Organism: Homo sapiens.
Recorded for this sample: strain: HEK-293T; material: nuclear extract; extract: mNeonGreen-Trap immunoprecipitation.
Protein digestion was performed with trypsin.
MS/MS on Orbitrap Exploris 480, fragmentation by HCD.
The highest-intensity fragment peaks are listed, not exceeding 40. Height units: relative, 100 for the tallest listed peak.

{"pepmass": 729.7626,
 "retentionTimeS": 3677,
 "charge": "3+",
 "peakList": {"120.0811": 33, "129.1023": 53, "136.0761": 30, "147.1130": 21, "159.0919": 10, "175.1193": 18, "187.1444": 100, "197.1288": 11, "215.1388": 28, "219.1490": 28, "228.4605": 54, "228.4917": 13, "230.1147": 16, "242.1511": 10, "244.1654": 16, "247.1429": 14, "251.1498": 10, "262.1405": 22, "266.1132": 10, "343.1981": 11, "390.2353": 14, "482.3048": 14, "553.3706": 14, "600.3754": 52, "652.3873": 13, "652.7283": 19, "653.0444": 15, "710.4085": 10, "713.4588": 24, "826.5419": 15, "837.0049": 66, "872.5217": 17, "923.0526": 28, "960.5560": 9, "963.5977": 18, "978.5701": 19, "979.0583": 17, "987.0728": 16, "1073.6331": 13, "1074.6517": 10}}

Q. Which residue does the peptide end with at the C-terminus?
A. That is lysine (K).

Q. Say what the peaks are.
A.
m/z 147.1130: y1 +K
m/z 262.1405: y2 +D
m/z 390.2353: y3 +K
m/z 600.3754: y5 +PI
m/z 713.4588: y6 +L
m/z 826.5419: y7 +L
m/z 963.5977: y8 +H
m/z 482.3048: y8^2
m/z 837.0049: y14^2
m/z 872.5217: y15^2 +A
m/z 923.0526: y16^2 +T
m/z 987.0728: y17^2 +Q
m/z 215.1388: b2 +TL
m/z 343.1981: b3 +Q
m/z 129.1023: y1-H2O
m/z 978.5701: y17-NH3^2
m/z 197.1288: b2-H2O
m/z 187.1444: a2
m/z 230.1147: internal QT
m/z 242.1511: internal LQ
m/z 251.1498: internal IH
m/z 710.4085: internal PEKELI

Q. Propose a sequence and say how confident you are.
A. TLQTAPEKELIHLLPIKDK [very strong]

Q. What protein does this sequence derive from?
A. Nucleolar complex protein 3 homolog (NOC3L, Q8WTT2), residues 140 to 158.

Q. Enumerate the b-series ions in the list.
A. b2 and b3.